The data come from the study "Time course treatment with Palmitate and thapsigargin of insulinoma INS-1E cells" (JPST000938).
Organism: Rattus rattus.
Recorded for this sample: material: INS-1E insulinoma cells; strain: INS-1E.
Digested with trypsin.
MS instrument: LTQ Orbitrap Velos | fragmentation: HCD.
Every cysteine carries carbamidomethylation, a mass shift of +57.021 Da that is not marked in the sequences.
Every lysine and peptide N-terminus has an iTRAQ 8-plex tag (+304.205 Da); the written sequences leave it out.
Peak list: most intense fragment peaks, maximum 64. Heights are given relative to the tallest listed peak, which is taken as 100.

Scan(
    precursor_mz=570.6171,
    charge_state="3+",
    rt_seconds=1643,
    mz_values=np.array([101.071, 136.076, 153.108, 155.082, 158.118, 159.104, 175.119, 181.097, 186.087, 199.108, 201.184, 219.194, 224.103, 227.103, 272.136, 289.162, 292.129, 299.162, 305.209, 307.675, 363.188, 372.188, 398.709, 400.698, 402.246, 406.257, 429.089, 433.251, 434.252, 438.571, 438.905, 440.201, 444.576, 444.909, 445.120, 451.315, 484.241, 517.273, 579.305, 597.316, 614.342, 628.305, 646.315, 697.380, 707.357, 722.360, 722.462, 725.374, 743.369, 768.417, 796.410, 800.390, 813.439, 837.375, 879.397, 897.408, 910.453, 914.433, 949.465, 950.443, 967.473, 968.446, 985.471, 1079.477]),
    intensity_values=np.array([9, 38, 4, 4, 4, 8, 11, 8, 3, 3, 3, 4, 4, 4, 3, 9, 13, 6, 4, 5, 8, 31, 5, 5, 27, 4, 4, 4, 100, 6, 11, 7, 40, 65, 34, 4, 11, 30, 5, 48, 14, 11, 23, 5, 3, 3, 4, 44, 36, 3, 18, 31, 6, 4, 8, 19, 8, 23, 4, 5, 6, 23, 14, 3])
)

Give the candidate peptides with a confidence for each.
EYQANGPEDLNR - 99%

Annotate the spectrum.
175.119: y1, 289.162: y2, 402.246: y3, 517.273: y4, 646.315: y5, 743.369: y6, 372.188: y6²⁺, 800.390: y7, 400.698: y7²⁺, 914.433: y8, 985.471: y9, 434.252: b1, 597.316: b2, 725.374: b3, 796.410: b4, 910.453: b5, 967.473: b6, 272.136: y2-NH3, 628.305: y5-H2O, 897.408: y8-NH3, 968.446: y9-NH3, 579.305: b2-H2O, 949.465: b6-H2O, 950.443: b6-NH3, 406.257: a1, 697.380: a3, 768.417: a4, 155.082: int. GP, 186.087: int. AN, 199.108: int. PE-CO, 227.103: int. PE, 292.129: int. YQ, 101.071: Imm-Q, 136.076: Imm-Y, 305.209: whole tag

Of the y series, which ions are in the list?
y1, y2, y3, y4, y5, y6, y7, y8 and y9.

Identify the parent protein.
Destrin (Dstn, Q7M0E3, Rattus norvegicus), residues 134 to 145 (not unique: other genes encoding it, 1).

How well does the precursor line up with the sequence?
theoretical_mz=570.6181; error=-1.7 ppm.